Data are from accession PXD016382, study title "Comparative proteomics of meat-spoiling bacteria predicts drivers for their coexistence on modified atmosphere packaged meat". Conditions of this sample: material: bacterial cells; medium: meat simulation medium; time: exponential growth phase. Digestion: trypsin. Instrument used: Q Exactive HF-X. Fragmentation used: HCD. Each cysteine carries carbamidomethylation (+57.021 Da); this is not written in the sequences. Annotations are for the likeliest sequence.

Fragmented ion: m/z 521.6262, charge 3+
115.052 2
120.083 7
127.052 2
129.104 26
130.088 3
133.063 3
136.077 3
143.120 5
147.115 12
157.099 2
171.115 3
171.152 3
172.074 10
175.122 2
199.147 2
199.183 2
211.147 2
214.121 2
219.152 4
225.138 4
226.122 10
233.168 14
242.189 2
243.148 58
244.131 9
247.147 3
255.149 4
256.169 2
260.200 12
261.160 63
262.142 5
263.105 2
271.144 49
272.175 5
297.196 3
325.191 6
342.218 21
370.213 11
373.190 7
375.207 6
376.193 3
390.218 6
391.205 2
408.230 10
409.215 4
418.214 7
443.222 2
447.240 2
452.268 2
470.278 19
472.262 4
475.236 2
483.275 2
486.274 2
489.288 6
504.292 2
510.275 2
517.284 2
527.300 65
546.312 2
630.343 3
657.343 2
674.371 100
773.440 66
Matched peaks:
m/z 147.115: y1 +K
m/z 260.200: y2 +L
m/z 171.115: b2 +AV
m/z 130.088: y1-NH3
m/z 143.120: a2
m/z 136.077: Imm-Y
Call: AVIIENYGGKEELK
Conf.: tentative, 60%
Observed mass: 1561.857 Da